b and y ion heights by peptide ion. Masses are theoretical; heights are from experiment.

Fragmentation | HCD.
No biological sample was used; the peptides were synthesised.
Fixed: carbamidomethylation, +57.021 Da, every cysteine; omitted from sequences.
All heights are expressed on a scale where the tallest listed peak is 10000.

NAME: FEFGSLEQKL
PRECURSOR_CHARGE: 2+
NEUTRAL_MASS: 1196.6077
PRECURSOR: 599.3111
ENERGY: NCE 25
132.102/200 = y1
260.197/1200 = y2
277.118/10000 = b2
388.255/700 = y3
424.187/800 = b3
461.256/2200 = y8++
481.208/200 = b4
517.298/700 = y4
525.777/200 = y9++
533.764/200 = b9++
568.240/200 = b5
630.382/600 = y5
681.324/200 = b6
717.414/700 = y6
774.436/2500 = y7
810.367/200 = b7
921.504/6699 = y8
938.425/300 = b8
1050.547/600 = y9

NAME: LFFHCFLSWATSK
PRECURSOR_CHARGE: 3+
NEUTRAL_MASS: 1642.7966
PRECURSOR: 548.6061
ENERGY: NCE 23
147.113/227 = y1
261.160/1591 = b2
296.658/682 = y5++
335.193/909 = y3
340.174/1591 = y6++
406.230/1818 = y4
426.697/909 = b6++
470.250/682 = y8++
483.239/1591 = b7++
526.755/909 = b8++
592.309/2500 = y5
618.795/454 = y10++
679.341/7500 = y6
692.329/10000 = y11++
765.864/5229 = y12++
792.425/1364 = y7
852.386/2727 = b6
965.470/1136 = b7
1052.502/454 = b8

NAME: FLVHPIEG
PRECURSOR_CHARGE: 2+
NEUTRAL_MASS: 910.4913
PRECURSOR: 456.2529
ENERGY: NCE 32
205.082/1400 = y2
261.160/3401 = b2
297.674/500 = b5++
318.166/500 = y3
415.219/10000 = y4
497.287/4099 = b4
552.278/1700 = y5
594.340/1600 = b5
651.346/2800 = y6
707.424/1899 = b6
764.430/1801 = y7

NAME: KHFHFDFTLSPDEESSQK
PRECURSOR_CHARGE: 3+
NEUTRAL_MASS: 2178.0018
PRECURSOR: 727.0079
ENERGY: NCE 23
147.113/200 = y1
266.161/100 = b2
406.696/500 = b6++
413.230/200 = b3
449.235/400 = y4
460.204/6401 = y8++
480.230/500 = b7++
503.720/3501 = y9++
530.754/3000 = b8++
550.288/200 = b4
560.262/200 = y10++
587.296/6401 = b9++
630.812/9702 = b10++
679.338/200 = b11++
684.320/200 = y12++
697.357/200 = b5
707.321/500 = y6
736.852/200 = b12++
812.384/200 = b6
822.348/700 = y7
883.897/400 = y15++
919.400/10000 = y8
957.431/200 = y16++
959.452/200 = b7
1006.432/5601 = y9
1016.955/300 = b17++
1025.961/800 = y17++
1060.500/900 = b8
1119.516/1100 = y10
1173.584/1100 = b9
1260.616/1200 = b10

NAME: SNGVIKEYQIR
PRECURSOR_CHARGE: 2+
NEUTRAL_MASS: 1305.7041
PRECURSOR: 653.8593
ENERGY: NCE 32
175.119/1600 = y1
202.082/2500 = b2
259.104/8501 = b3
288.203/500 = y2
358.172/3799 = b4
416.262/700 = y3
418.735/1400 = y6++
471.256/500 = b5
475.277/1400 = y7++
524.811/600 = y8++
553.322/3201 = y9++
579.325/3701 = y4
610.343/900 = y10++
708.367/7300 = y5
728.394/400 = b7
836.462/10000 = y6
891.457/100 = b8
949.547/10000 = y7
1019.516/200 = b9
1048.615/700 = y8
1105.636/1801 = y9

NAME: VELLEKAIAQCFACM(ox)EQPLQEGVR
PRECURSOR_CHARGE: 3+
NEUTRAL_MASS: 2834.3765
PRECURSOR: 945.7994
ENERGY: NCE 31
175.119/1100 = y1
229.118/2200 = b2
274.187/200 = y2
331.209/2000 = y3
342.202/1500 = b3
399.727/800 = y7++
455.286/400 = b4
460.251/1700 = y4
584.329/600 = b5
588.310/1801 = y5
628.339/300 = b11++
681.811/200 = y11++
701.394/600 = y6
712.424/300 = b6
783.461/1801 = b7
798.447/10000 = y7
896.545/1500 = b8
926.505/1700 = y8
967.582/700 = b9
1019.476/200 = b17++
1055.548/1600 = y9
1095.641/600 = b10
1202.583/700 = y10
1255.672/300 = b11
1281.605/200 = b22++
1362.614/700 = y11
1402.740/100 = b12
1433.651/400 = y12
1473.777/300 = b13
1580.720/100 = y13

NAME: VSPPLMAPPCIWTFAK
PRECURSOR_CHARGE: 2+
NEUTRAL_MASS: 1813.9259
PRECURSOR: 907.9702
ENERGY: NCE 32
147.113/600 = y1
187.108/100 = b2
218.150/600 = y2
365.218/600 = y3
381.213/100 = b4
466.266/600 = y4
560.286/500 = y9++
625.338/400 = b6
652.345/700 = y5
696.375/700 = b7
765.429/200 = y6
766.394/400 = y13++
814.920/10000 = y14++
925.460/200 = y7
1022.513/700 = y8
1119.566/6401 = y9
1163.595/200 = b11
1190.603/1700 = y10
1321.643/900 = y11
1434.727/400 = y12
1531.780/900 = y13

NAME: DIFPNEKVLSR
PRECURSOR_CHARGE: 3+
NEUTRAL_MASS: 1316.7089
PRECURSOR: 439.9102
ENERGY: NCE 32
175.119/800 = y1
229.118/1100 = b2
262.151/600 = y2
301.703/200 = y5++
366.224/100 = y6++
375.235/1500 = y3
423.246/1500 = y7++
471.772/10000 = y8++
474.303/2000 = y4
545.306/5098 = y9++
602.398/1801 = y5
731.441/1899 = y6
845.484/2900 = y7
942.537/600 = y8

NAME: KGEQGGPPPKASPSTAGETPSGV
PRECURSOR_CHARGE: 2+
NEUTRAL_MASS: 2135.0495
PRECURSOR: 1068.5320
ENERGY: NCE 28
262.140/500 = y3
315.166/400 = b3
359.193/8198 = y4
443.225/300 = b4
460.240/2700 = y5
500.246/200 = b5
557.268/1300 = b6
646.304/400 = y7
654.321/800 = b7
717.341/700 = y8
745.884/300 = b16++
751.373/500 = b8
774.394/300 = b17++
838.916/2500 = b18++
889.439/10000 = b19++
937.966/800 = b20++
976.521/1100 = b10
981.482/1899 = b21++
1002.474/1600 = y11
1004.485/700 = y22++
1009.993/1200 = b22++
1047.558/1200 = b11
1089.506/700 = y12
1134.590/1600 = b12
1490.760/300 = b16

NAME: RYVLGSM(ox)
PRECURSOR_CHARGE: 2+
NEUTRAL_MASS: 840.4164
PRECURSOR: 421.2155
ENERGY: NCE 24
166.053/10000 = y1
253.085/4099 = y2
295.176/200 = b5++
310.107/3899 = y3
320.172/400 = b2
419.240/4199 = b3
423.191/2200 = y4
522.259/200 = y5
532.324/9199 = b4
589.346/7402 = b5
676.378/9302 = b6

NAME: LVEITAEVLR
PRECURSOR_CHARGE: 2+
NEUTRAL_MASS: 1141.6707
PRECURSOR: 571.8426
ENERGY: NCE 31
175.119/3230 = y1
213.160/5386 = b2
288.203/461 = y2
342.202/3691 = b3
344.703/461 = y6++
387.271/769 = y3
455.286/308 = b4
516.314/1230 = y4
587.351/2461 = y5
688.399/7847 = y6
801.483/3845 = y7
930.525/10000 = y8
1029.594/923 = y9